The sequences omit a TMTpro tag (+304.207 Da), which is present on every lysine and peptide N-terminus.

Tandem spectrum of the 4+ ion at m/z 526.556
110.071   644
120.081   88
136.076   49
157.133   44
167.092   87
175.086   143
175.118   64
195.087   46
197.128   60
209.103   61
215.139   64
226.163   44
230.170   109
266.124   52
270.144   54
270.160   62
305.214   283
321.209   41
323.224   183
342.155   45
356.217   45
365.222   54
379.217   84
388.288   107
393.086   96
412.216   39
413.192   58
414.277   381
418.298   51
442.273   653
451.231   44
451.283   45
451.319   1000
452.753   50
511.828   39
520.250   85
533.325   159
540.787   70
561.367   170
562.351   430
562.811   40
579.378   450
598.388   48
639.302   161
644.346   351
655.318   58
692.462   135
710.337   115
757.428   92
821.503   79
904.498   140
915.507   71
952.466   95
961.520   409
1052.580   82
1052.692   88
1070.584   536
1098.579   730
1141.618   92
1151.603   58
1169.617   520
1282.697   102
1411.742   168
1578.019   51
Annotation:
| m/z | ion |
|---|---|
| 110.071 | imm(H) |
| 120.081 | imm(F) |
| 167.092 | internal GH-CO |
| 195.087 | internal GH |
| 209.103 | internal HA |
| 226.163 | y1++ |
| 266.124 | internal GHA |
| 305.214 | intact tag |
| 342.155 | internal FGH |
| 356.217 | internal LEI |
| 379.217 | b3++ |
| 413.192 | internal FGHA |
| 414.277 | a1+ |
| 442.273 | b1+ |
| 451.231 | internal HALE |
| 451.319 | y1+ |
| 452.753 | b4++ |
| 520.250 | internal W(ox)LFG |
| 540.787 | b6-H2O++ |
| 561.367 | y2-H2O+ |
| 562.351 | y2-NH3+ |
| 579.378 | y2+ |
| 644.346 | b2+ |
| 692.462 | y3+ |
| 757.428 | b3+ |
| 821.503 | y4+ |
| 904.498 | b4+ |
| 961.520 | b5+ |
| 1070.584 | a6+ |
| 1098.579 | b6+ |
| 1141.618 | a7+ |
| 1151.603 | b7-H2O+ |
| 1169.617 | b7+ |
| 1282.697 | b8+ |
| 1411.742 | b9+ |
Top hit: HW(ox)LFGHALEIQK
Confidence in the match: good, 90%
Modified residues: oxidation on W2 | Explained intensity: 78% | Backbone bonds with an ion: 11 of 11 | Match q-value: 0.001 | Taxon: Mus musculus | Measured neutral mass: 2102.195 Da

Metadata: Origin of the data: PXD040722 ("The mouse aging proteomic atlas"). Taxon: Mus musculus. Recorded for this sample: strain: C57BL/6J; genotype: wild type; mixed in run: ages 6, 15, 24 and 30 months. Digest: trypsin. Tandem mass spectra were obtained on Orbitrap Fusion Lumos.